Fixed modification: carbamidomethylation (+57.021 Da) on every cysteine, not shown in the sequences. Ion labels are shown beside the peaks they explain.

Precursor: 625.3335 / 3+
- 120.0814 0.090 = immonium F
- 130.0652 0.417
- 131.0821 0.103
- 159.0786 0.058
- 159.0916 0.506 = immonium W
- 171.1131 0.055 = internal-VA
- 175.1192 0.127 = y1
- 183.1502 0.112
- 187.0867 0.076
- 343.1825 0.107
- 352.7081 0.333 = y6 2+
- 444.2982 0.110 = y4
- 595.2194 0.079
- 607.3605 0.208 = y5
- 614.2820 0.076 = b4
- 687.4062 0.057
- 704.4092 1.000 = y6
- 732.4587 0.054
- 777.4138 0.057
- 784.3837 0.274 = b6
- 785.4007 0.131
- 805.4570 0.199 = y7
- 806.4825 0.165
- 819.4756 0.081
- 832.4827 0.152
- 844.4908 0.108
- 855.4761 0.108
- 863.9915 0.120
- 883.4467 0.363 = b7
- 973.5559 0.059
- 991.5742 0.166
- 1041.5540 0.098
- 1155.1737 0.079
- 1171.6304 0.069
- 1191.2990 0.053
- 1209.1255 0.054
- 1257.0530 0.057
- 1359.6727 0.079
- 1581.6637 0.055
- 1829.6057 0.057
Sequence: FRM[+15.9949]YVAVWTPYGVLR
P(correct): 99%
PTMs: oxidation on M3
Elemental formula: C90H132N22O20S
Theoretical neutral mass: 1872.9709 Da
Share of listed intensity explained: 54%
Species: Homo sapiens
Precursor neutral mass: 1872.979 Da

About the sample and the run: This one is from Homo sapiens. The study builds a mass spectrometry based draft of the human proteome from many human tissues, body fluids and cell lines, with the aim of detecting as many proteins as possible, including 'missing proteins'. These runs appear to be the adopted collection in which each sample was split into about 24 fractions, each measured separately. Digestion of the proteins employed trypsin. The fragments were produced by HCD.